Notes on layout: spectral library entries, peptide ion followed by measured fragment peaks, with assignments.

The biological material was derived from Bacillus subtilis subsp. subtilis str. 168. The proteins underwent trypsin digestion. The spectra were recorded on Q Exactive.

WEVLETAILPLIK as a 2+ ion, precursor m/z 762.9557
mass=114.0599;height=59
mass=118.7337;height=56
mass=130.0653;height=186
mass=159.0918;height=409 [immonium W]
mass=170.0602;height=67
mass=185.1655;height=117
mass=211.1442;height=164 [int. LP]
mass=216.1018;height=229
mass=260.1978;height=77 [y2]
mass=288.1342;height=278 [a2]
mass=316.1284;height=1000 [b2]
mass=324.2260;height=65 [int. ILP]
mass=411.8315;height=64
mass=415.1990;height=96 [b3]
mass=470.3336;height=766 [y4]
mass=528.7491;height=65
mass=583.4171;height=136 [y5]
mass=739.6724;height=68
mass=767.5296;height=82 [y7]
mass=858.9624;height=64
mass=997.6335;height=78 [y9]
mass=1110.6926;height=125 [y10]
mass=1256.6223;height=72
mass=1466.4021;height=87
Certainty: high, 99%

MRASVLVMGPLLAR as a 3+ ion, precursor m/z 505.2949
mass=101.0716;height=21
mass=102.0561;height=30
mass=104.0534;height=308 [immonium M]
mass=110.0719;height=126
mass=112.0875;height=25 [immonium R-NH3]
mass=120.0811;height=365
mass=127.0867;height=75 [int. GP-CO]
mass=129.1024;height=163
mass=130.0866;height=45
mass=136.0759;height=270
mass=143.1182;height=68
mass=147.1125;height=61
mass=149.0453;height=27
mass=155.0816;height=100 [int. GP]
mass=155.1180;height=37
mass=167.0560;height=48
mass=171.1122;height=20
mass=175.1199;height=179 [y1]
mass=183.1121;height=53
mass=183.1498;height=87 [int. PL-CO]
mass=185.1649;height=30 [int. VL-CO]
mass=197.1287;height=22
mass=201.1233;height=38
mass=203.1210;height=34
mass=211.1448;height=63 [int. PL]
mass=213.1600;height=25 [int. VL]
mass=215.1388;height=51
mass=226.1203;height=22
mass=239.1139;height=53
mass=246.1568;height=55 [y2]
mass=258.1447;height=25 [int. ASV]
mass=268.1667;height=59 [int. GPL]
mass=279.5384;height=19
mass=285.1922;height=91 [y5++]
mass=287.0742;height=19
mass=299.0625;height=48
mass=301.0603;height=81
mass=326.3254;height=18
mass=359.2391;height=166 [y3]
mass=367.1992;height=61
mass=371.2070;height=33
mass=417.0329;height=26
mass=418.9941;height=44
mass=472.3243;height=111 [y4]
mass=478.2267;height=37
mass=483.2334;height=20
mass=496.2392;height=22
mass=517.2917;height=78 [a5]
mass=545.2866;height=283 [b5]
mass=569.3782;height=399 [y5]
mass=626.3983;height=668 [y6]
mass=630.3749;height=143 [a6]
mass=658.3711;height=639 [b6]
mass=666.3763;height=51
mass=729.4451;height=191 [a7]
mass=757.4398;height=1000 [b7]
mass=847.4642;height=36
mass=856.5057;height=61 [y8]
mass=945.4960;height=50 [b9]
mass=1533.5529;height=20
Certainty: high, 99%

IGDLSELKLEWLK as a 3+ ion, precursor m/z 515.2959
mass=102.0552;height=74 [immonium E]
mass=104.0532;height=401
mass=116.0708;height=77
mass=120.0812;height=314
mass=127.0505;height=69
mass=129.1025;height=939 [y1-H2O]
mass=130.0656;height=201
mass=130.0865;height=597 [y1-NH3]
mass=136.0762;height=100
mass=143.1182;height=392 [a2]
mass=147.1129;height=1000 [y1]
mass=157.1337;height=89
mass=159.0917;height=400 [immonium W]
mass=171.1131;height=376 [b2]
mass=173.0556;height=91 [int. GD]
mass=175.1193;height=102
mass=183.1129;height=78 [int. LS-H2O]
mass=189.0872;height=81 [int. SE-CO]
mass=199.1812;height=75
mass=200.1400;height=76
mass=201.0689;height=77
mass=201.1233;height=447 [int. LS]
mass=217.0819;height=158 [int. SE]
mass=217.1359;height=77
mass=229.1187;height=95 [int. DL]
mass=242.1870;height=151 [y2-H2O]
mass=243.1337;height=78 [int. EL]
mass=246.0907;height=426
mass=258.1445;height=120 [a3]
mass=260.1969;height=356 [y2]
mass=272.1769;height=86
mass=284.1967;height=74
mass=286.1393;height=443 [b3]
mass=312.1554;height=78 [int. LSE-H2O]
mass=330.1654;height=90 [int. LSE]
mass=355.1619;height=90
mass=359.1765;height=68
mass=371.1200;height=77
mass=373.1700;height=72 [int. GDLS]
mass=429.2117;height=95 [int. LEW]
mass=431.2609;height=75
mass=446.2778;height=314 [y3]
mass=484.2021;height=102
mass=502.2185;height=77
mass=502.2979;height=131
mass=557.3089;height=79 [y4-H2O]
mass=559.3463;height=213
mass=575.3213;height=180 [y4]
mass=615.3021;height=74 [b6]
mass=633.3388;height=287
mass=670.3896;height=117 [y5-H2O]
mass=672.4274;height=171
mass=688.4039;height=407 [y5]
mass=785.5114;height=138
mass=803.4443;height=126
mass=816.4946;height=416 [y6]
mass=929.5828;height=345 [y7]
mass=985.5180;height=128
mass=999.5472;height=68
mass=1058.6217;height=234 [y8]
mass=1145.6547;height=587 [y9]
mass=1171.5911;height=122
mass=1258.7401;height=180 [y10]
mass=1430.7963;height=404 [y12]
Certainty: high, 99%

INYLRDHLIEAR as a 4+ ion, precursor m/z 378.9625
mass=107.0496;height=34
mass=110.0716;height=310 [immonium H]
mass=112.0873;height=56 [immonium R-NH3]
mass=114.0663;height=27
mass=115.0870;height=46
mass=116.0709;height=47
mass=120.0816;height=32
mass=121.0652;height=42
mass=123.1162;height=25
mass=131.1177;height=27
mass=136.0758;height=372 [immonium Y]
mass=141.1020;height=25
mass=146.0602;height=83
mass=158.0923;height=174 [y1-NH3]
mass=164.0706;height=72
mass=175.1192;height=487 [y1]
mass=178.1350;height=40
mass=183.1127;height=80
mass=191.0815;height=35
mass=199.1808;height=130
mass=205.0982;height=30
mass=215.1143;height=27
mass=215.1393;height=31
mass=229.1298;height=125 [y2-NH3]
mass=233.0921;height=64
mass=246.1562;height=869 [y2]
mass=250.1190;height=319 [int. NY-CO]
mass=253.1654;height=27
mass=278.1134;height=46 [int. NY]
mass=329.1774;height=57
mass=340.1637;height=43
mass=356.6803;height=41
mass=357.1882;height=89 [y3-H2O]
mass=362.1818;height=49
mass=369.1716;height=51
mass=375.1988;height=632 [y3]
mass=391.6832;height=40
mass=471.2577;height=29 [y4-NH3]
mass=488.2836;height=1000 [y4]
mass=494.2859;height=40
mass=505.2791;height=39 [y8++]
mass=548.2857;height=25 [int. YLRD]
mass=601.3686;height=292 [y5]
mass=628.2842;height=37
mass=645.3036;height=39
mass=648.8476;height=34
mass=662.3266;height=107
mass=667.3307;height=25
mass=685.3428;height=78
mass=695.3251;height=25
mass=738.4261;height=48 [y6]
mass=740.3580;height=28
mass=765.3325;height=47
mass=771.3892;height=188
mass=782.3658;height=106
mass=799.3853;height=308
mass=853.4557;height=41 [y7]
mass=877.4931;height=29
mass=884.4706;height=83 [a7]
mass=884.4873;height=24
mass=912.4714;height=28 [b7]
mass=1122.6378;height=212 [y9]
mass=1132.6202;height=113
mass=1285.7039;height=91 [y10]
Certainty: high, 99%